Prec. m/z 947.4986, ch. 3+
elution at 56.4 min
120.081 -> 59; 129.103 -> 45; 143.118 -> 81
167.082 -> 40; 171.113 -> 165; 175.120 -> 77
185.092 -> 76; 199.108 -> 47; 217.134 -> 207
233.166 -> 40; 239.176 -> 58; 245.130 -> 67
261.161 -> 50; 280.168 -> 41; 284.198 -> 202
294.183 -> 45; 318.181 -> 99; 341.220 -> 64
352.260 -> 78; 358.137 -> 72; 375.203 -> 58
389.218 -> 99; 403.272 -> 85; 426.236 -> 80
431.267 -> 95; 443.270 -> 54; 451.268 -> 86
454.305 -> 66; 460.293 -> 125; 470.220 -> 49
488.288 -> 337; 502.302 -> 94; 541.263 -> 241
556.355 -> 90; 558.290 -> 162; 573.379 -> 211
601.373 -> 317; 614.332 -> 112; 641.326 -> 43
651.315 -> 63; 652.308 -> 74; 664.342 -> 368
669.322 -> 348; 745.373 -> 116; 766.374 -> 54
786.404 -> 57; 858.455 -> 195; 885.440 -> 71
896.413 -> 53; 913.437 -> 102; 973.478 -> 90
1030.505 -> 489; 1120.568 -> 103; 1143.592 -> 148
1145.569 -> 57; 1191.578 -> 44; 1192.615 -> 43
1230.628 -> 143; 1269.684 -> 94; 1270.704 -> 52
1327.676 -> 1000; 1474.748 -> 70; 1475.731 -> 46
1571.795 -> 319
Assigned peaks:
175.120: y1
451.268: y3
614.332: y4
745.373: y5
858.455: y6
973.478: y7
1030.505: y8
1143.592: y9
1230.628: y10
1327.676: y11
664.342: y11²⁺
1474.748: y12
1571.795: y13
786.404: y13²⁺
1120.568: y19²⁺
171.113: b2
284.198: b3
431.267: b4
488.288: b5
601.373: b6
1269.684: b12
143.118: a2
403.272: a4
460.293: a5
573.379: a6
167.082: internal PS-H2O
185.092: internal PS
199.108: internal PT
217.134: internal PF-CO
233.166: internal LF-CO
245.130: internal PF
261.161: internal LF
318.181: internal LFG
358.137: internal NDQ
426.236: internal PTIN
541.263: internal PTIND
669.322: internal PTINDQ
120.081: imm F
Putative peptide: AVLFGIPTINDQPFPSIGDLMYYLR (99%)
Elemental formula: C134H202N30O36S
Theoretical neutral mass: 2839.4619 Da
Precursor mass error: +4.3 ppm
Matched intensity: 79%
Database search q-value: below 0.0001
Order taken from the database: A1-V2, P7-Q12, Y23-L24

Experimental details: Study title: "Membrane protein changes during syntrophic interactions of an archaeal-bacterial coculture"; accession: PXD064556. The study's record names Nitratidesulfovibrio vulgaris str. Hildenborough and Methanococcus maripaludis S2. Experimental condition: treatment: monoculture; material: whole cells; medium: CCMA medium, anaerobic, 37 °C; time: stationary phase. Digestion of the proteins employed trypsin. Instrument: Orbitrap Exploris 480 (fragmentation by HCD).